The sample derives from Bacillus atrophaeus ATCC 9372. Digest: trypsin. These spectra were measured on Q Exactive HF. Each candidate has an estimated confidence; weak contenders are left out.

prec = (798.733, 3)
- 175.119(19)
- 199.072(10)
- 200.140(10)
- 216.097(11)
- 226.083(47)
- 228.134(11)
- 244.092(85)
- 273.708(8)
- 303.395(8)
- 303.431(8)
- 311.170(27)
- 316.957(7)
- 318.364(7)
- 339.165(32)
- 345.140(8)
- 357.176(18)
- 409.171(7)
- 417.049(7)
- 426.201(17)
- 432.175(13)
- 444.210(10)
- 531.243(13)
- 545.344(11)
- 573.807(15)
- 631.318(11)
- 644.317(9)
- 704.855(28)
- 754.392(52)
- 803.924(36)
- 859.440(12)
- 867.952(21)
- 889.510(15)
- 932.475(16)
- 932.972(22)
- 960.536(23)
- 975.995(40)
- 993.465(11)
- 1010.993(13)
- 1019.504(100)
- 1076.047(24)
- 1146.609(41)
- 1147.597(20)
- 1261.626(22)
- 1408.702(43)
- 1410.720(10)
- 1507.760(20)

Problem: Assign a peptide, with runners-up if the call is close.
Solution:
1) ENISSEQVVFN[+0.9840]GEASKEEIKR (near certain)

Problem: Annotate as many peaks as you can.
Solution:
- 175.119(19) y1
- 199.072(10) n/a
- 200.140(10) y3-NH3²⁺
- 216.097(11) a2
- 226.083(47) b2-H2O
- 228.134(11) int NI
- 244.092(85) b2
- 273.708(8) n/a
- 303.395(8) n/a
- 303.431(8) n/a
- 311.170(27) n/a
- 316.957(7) n/a
- 318.364(7) n/a
- 339.165(32) b3-H2O
- 345.140(8) int SEQ
- 357.176(18) b3
- 409.171(7) n/a
- 417.049(7) n/a
- 426.201(17) b4-H2O
- 432.175(13) n/a
- 444.210(10) b4
- 531.243(13) b5
- 545.344(11) y4
- 573.807(15) y10²⁺
- 631.318(11) y11²⁺
- 644.317(9) n/a
- 704.855(28) y12²⁺
- 754.392(52) y13²⁺
- 803.924(36) y14²⁺
- 859.440(12) y15-NH3²⁺
- 867.952(21) y15²⁺
- 889.510(15) y7
- 932.475(16) y16²⁺
- 932.972(22) y16²⁺ isotope
- 960.536(23) y8
- 975.995(40) y17²⁺
- 993.465(11) n/a
- 1010.993(13) y18-NH3²⁺
- 1019.504(100) y18²⁺
- 1076.047(24) y19²⁺
- 1146.609(41) y10
- 1147.597(20) n/a
- 1261.626(22) y11
- 1408.702(43) y12
- 1410.720(10) n/a
- 1507.760(20) y13